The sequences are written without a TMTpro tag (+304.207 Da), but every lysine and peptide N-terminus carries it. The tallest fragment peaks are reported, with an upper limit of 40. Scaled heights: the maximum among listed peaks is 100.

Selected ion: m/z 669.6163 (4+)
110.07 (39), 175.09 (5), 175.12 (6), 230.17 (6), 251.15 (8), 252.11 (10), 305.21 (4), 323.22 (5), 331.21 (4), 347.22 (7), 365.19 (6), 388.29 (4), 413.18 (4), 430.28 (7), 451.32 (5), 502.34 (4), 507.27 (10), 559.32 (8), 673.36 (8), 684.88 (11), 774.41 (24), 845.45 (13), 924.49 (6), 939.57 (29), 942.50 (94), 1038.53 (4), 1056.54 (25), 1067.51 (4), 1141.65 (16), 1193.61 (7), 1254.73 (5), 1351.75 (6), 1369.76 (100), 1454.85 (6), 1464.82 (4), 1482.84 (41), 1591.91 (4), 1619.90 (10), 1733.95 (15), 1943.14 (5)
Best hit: SDKW[Oxidation]IDIHNPATNEVVGR [probable, 90%]
PTMs: oxidation on W4
Calculated monoisotopic mass: 2674.4324 Da
Matched intensity: 90%
Bonds covered: 15 of 17
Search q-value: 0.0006
Protein: Methylmalonate-semialdehyde/malonate-semialdehyde dehydrogenase [acylating], mitochondrial (Aldh6a1, Q9EQ20)
Organism: Mus musculus
Residues whose order the peaks leave open: S1-D2, V16-G17
Explained peaks: 110.07 [imm. H]; 175.12 [y1]; 251.15 [IH internal]; 252.11 [HN internal]; 305.21 [tag ion]; 331.21 [y3]; 365.19 [IHN internal]; 430.28 [y4]; 507.27 [b2]; 559.32 [y5]; 673.36 [y6]; 774.41 [y7]; 845.45 [y8]; 924.49 [y9-H2O]; 939.57 [b3]; 942.50 [y9]; 1038.53 [y10-H2O]; 1056.54 [y10]; 1141.65 [b4]; 1193.61 [y11]; 1254.73 [b5]; 1351.75 [b6-H2O]; 1369.76 [b6]; 1454.85 [a7]; 1464.82 [b7-H2O]; 1482.84 [b7]; 1591.91 [a8]; 1619.90 [b8]; 1733.95 [b9]

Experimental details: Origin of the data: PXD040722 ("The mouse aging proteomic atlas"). Origin (species): Mus musculus. Experimental condition: strain: C57BL/6J; genotype: wild type; mixed in run: ages 6, 15, 24 and 30 months. Protease: trypsin. Spectra were acquired on Orbitrap Fusion Lumos.